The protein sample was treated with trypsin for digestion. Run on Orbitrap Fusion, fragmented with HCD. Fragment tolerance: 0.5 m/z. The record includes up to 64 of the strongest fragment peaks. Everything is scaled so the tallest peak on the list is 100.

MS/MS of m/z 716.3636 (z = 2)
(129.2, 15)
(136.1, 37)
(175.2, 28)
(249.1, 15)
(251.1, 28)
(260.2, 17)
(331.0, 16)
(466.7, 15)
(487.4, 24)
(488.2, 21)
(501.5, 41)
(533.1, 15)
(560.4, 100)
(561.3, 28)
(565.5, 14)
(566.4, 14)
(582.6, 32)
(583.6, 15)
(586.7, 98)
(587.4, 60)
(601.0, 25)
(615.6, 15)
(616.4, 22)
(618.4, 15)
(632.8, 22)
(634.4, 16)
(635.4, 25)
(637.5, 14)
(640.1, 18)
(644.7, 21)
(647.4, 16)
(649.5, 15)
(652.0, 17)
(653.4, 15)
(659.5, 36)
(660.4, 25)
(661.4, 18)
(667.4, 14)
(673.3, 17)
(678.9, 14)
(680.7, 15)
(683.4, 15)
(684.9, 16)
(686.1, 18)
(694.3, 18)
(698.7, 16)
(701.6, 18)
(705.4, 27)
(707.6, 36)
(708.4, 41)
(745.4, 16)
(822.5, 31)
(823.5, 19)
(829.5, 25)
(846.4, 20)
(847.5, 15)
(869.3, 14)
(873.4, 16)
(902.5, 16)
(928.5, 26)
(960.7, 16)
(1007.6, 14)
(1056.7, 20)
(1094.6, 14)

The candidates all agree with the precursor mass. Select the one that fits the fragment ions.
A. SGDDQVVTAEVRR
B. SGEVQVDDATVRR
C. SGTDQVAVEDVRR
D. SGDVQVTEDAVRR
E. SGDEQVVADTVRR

Option D: SGDVQVTEDAVRR.

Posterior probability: 99%
Fragment matches:
175.2,y1
260.2,b3
487.4,b5
501.5,y4
586.7,y10++ or b6
616.4,y5
644.7,y11++
707.6,precursor-H2O++
745.4,y6
829.5,y7-NH3
846.4,y7
1056.7,y9-NH3